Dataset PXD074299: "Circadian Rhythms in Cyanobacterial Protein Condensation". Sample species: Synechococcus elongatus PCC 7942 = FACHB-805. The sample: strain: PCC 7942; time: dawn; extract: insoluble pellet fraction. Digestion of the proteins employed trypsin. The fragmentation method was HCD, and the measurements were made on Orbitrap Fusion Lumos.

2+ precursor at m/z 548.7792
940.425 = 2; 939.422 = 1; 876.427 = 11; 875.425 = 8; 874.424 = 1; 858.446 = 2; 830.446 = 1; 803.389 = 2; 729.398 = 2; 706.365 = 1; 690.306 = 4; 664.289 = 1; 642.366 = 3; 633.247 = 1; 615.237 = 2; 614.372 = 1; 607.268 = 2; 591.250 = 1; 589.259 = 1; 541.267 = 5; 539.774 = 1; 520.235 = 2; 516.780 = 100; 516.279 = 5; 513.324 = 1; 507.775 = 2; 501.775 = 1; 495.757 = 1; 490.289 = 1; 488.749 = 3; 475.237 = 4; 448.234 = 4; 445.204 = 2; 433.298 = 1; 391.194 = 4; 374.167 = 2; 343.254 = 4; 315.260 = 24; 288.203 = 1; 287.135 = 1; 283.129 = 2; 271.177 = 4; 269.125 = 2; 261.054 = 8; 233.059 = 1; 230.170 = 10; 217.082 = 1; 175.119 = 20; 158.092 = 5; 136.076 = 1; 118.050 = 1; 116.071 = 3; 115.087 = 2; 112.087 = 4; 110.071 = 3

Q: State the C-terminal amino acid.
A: Arginine (R).

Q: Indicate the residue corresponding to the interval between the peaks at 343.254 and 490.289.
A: The spacing of 147.035 matches methionine (M) with oxidation, whose residue mass is 147.035.

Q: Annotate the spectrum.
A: y1 +R at 175.119, y3 +SE at 391.194, y4 +E at 520.235, y5 +S at 607.268, b1 +(tmt)-I at 343.254, b2 +M(ox) at 490.289, b4 +SE at 706.365, y1-NH3 at 158.092, y2-NH3 at 287.135, y3-NH3 at 374.167, y5-H2O at 589.259, y6-CH4SO at 690.306, b3-CH4SO at 513.324, b4-CH4SO at 642.366, b5-CH4SO at 729.398, b6-CH4SO at 858.446, a1 at 315.260, p-CH4SO++ at 516.780, p-H2O++ at 539.774, imm R-NH3 at 112.087, cleaved tag at 230.170

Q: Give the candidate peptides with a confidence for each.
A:
1) (tmt)-IM(ox)SESER (0.99)

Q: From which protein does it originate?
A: Ribonuclease, Rne/Rng family (Synpcc7942_0878, Q31PW1), residues 188 to 194; number of other genes with the same peptide: 1.